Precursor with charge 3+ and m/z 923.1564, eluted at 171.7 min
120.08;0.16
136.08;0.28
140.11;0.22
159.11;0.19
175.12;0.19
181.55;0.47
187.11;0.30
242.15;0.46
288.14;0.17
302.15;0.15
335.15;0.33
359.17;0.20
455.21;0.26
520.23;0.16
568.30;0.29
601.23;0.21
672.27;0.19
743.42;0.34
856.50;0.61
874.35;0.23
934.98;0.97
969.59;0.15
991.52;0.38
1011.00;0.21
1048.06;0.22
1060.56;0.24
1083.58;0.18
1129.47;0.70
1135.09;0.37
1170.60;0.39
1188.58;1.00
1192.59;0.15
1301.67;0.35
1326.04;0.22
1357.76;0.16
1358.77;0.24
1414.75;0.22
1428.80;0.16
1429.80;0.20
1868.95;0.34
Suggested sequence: SVIQACALLPDLEILPSGDRTEIGEK
ID confidence: 0.90
Modifications: none; Calculated monoisotopic mass: 2766.4473 Da; Precursor mass error: +0.0 ppm; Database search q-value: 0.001; From protein: Multidrug resistance-associated protein 1 (ABCC1, P33527); Location: 739-764; Organism: Homo sapiens; Neutral mass: 2766.447 Da
Annotation: 1188.58 -> y11, 1301.67 -> y12, 1414.75 -> y13, 1868.95 -> y17, 934.98 -> y17^2+, 991.52 -> y18^2+, 1048.06 -> y19^2+, 1083.58 -> y20^2+, 1135.09 -> y21^2+, 1170.60 -> y22^2+, 187.11 -> b2, 159.11 -> a2, 242.15 -> int IQ, 288.14 -> int CAL, 359.17 -> int ACAL, 455.21 -> int PDLE, 568.30 -> int PDLEI

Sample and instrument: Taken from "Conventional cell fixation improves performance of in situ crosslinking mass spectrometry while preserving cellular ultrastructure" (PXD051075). Species listed for the study: Escherichia coli and Homo sapiens. Recorded for this sample: strain: A549; material: cells; treatment: 4% formaldehyde fixation; dose: 1 mM labeling reagent; time: 30 min labeling; medium: Ham's F-12K with 10% FBS. The enzyme used for digestion was trypsin. The fragmentation method was HCD, and the measurements were made on Orbitrap Eclipse.